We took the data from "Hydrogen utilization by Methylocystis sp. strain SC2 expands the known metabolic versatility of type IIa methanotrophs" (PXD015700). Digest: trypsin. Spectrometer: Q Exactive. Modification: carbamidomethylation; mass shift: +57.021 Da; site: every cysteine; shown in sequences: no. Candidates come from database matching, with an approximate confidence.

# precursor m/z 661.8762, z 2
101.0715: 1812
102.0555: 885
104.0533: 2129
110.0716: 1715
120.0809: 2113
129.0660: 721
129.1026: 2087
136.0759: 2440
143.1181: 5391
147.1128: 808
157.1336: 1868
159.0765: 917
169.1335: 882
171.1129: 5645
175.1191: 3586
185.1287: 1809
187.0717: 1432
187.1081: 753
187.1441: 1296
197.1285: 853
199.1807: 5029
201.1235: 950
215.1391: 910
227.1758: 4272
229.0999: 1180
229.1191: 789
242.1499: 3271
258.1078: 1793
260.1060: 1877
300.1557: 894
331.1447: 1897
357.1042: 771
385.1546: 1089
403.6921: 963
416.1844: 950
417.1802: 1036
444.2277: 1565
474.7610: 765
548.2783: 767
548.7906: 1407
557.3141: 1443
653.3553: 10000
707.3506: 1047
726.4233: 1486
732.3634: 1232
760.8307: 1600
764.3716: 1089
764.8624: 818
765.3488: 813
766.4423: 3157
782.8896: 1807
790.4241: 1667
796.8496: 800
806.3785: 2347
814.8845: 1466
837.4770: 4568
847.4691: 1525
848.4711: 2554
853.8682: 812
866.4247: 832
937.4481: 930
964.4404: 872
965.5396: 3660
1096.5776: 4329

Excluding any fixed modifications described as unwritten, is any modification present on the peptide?
None.

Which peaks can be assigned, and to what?
175.1191 y1 | 653.3553 y5 | 766.4423 y6 | 837.4770 y7 | 965.5396 y8 | 1096.5776 y9 | 548.7906 y9^2 | 227.1758 b2 | 557.3141 b5 | 474.7610 y8-NH3^2 | 199.1807 a2 | 331.1447 internal MQA | 444.2277 internal LMQA | 101.0715 Q immonium | 104.0533 M immonium | 110.0716 H immonium

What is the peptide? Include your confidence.
ILMQALPHMLR (prob. 0.99)

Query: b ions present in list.
b2 and b5.

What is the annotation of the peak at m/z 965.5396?
Identity of m/z 965.5396: y8 - the last 8 residues (QALPHMLR), charge 1+.